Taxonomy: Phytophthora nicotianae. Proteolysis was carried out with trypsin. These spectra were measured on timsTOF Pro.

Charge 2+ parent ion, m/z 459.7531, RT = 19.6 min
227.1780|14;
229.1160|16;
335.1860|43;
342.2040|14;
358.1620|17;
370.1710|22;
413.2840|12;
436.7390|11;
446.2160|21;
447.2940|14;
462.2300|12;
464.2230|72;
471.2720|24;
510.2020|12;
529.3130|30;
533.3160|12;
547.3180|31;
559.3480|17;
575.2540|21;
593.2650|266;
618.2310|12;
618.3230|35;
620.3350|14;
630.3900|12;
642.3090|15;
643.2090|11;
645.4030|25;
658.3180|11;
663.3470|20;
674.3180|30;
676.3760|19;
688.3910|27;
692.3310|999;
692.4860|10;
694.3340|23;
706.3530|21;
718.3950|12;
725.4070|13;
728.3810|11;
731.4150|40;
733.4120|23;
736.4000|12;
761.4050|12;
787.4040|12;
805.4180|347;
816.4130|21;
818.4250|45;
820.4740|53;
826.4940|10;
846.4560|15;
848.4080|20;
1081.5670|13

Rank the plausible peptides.
LLVEEMGK - confident, 99%

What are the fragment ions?
b2: 227.1780
int(LVE): 342.2040
int(VEE): 358.1620
y4-18: 446.2160
y4: 464.2230
y5-18: 575.2540
y5: 593.2650
y6-18: 674.3180
y6: 692.3310
y7-18: 787.4040
y7: 805.4180